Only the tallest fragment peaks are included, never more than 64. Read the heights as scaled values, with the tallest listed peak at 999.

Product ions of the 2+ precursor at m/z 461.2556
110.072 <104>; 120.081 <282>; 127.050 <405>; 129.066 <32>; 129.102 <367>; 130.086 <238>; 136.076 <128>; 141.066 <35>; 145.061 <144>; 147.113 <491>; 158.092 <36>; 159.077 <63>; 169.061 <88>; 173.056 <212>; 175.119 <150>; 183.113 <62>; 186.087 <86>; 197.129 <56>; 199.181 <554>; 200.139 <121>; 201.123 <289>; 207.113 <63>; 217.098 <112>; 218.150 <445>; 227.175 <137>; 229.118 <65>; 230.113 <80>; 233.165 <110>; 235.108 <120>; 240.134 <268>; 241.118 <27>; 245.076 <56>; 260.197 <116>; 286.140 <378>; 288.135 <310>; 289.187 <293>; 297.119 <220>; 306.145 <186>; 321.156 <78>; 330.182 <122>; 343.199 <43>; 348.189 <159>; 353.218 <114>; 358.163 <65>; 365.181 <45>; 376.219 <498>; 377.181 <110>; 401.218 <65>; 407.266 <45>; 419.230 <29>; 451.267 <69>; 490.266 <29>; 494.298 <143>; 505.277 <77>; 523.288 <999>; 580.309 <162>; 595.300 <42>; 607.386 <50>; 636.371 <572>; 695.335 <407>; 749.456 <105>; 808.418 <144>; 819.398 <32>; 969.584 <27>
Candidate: GDLLFSAAK
Confidence: 99%
Chemical formula: C42H68N10O13; Calculated mass: 920.4967 Da; Bond coverage: 7 of 8; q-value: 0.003; Stretches of unproven order: G1-D2
Fragment matches:
523.29: y5
636.37: y6
199.18: internal-LL-CO
376.22: y4
147.11: y1
218.15: y2
286.14: b3
129.10: y1-H2O
288.14: internal-FSA-H2O
289.19: y3
201.12: y2-NH3
120.08: imm. F
130.09: y1-NH3
173.06: b2
306.15: internal-FSA
348.19: internal-LFS
145.06: a2
227.18: internal-LL
330.18: internal-LFS-H2O
200.14: y2-H2O
235.11: internal-FS
217.10: internal-FS-H2O
377.18: internal-FSAA
749.46: y7
230.11: internal-SAA
505.28: y5-H2O
229.12: internal-DL
159.08: internal-SA
207.11: internal-FS-CO
141.07: internal-SA-H2O
419.23: internal-LFSA

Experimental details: The study covers Spodoptera frugiperda and Trichoplusia ni. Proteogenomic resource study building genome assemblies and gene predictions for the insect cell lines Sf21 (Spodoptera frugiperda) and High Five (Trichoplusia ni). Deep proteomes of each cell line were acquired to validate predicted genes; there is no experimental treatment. Sample details: strain: Sf21; material: cells; extract: tryptic peptides, high pH reversed-phase prefractionated; method: MaxQuant Andromeda peak list, HCD FTMS. Proteolysis: trypsin. Multiply charged fragments may be listed at their singly charged m/z, since the data were charge-deconvoluted.